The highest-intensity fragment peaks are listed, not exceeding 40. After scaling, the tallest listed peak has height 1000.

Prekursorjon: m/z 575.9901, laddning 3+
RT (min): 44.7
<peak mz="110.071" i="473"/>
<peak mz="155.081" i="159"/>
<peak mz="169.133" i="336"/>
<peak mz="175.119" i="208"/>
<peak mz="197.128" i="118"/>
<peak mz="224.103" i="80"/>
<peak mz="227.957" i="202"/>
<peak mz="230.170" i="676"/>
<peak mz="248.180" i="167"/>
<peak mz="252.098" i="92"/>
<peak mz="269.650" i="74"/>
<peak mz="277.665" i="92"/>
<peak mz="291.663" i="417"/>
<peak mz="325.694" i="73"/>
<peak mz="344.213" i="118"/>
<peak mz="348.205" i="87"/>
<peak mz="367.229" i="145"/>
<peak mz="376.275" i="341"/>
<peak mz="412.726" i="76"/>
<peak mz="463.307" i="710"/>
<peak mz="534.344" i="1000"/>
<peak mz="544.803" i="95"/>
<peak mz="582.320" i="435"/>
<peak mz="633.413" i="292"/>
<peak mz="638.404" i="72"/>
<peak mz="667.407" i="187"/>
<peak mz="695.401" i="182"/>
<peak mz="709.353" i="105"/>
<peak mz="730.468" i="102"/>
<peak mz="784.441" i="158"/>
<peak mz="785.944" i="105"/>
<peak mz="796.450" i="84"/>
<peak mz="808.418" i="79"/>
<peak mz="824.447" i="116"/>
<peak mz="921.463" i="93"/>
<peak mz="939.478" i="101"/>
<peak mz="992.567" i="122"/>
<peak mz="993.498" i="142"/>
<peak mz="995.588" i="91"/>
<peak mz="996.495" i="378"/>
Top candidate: [+229.1629]-HTNLEDGPVASK[+229.1629]
P(correct): 99%
Modified residues: a TMT 6/10/11-plex tag on the N-terminus and a TMT 6/10/11-plex tag on K12 | Formula: C69[13C]8H126N18[15N]2O24 | Calculated monoisotopic mass: 1724.9463 Da | Precursor error: +1.3 ppm | Source protein: RNA cytidine acetyltransferase (l(1)G0020, Q9W3C1) | Precursor neutral mass: 1724.948 Da
Peaks accounted for:
imm. H 110.071
GP internal 155.081
PV-CO internal 169.133
PV internal 197.128
tag ion 230.170
b3++ 291.663
b4++ 348.205
b1+ 367.229
y1+ 376.275
b5++ 412.726
y2+ 463.307
y3+ 534.344
b3+ 582.320
y4+ 633.413
a4+ 667.407
b4+ 695.401
y5+ 730.468
a5+ 796.450
b5+ 824.447
b6-H2O+ 921.463
b6+ 939.478
b7+ 996.495

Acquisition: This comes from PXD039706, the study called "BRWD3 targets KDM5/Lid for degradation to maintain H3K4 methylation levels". Sample source (organism): Drosophila melanogaster. Proteolysis: trypsin. Instrument = Orbitrap Fusion; fragmentation = HCD.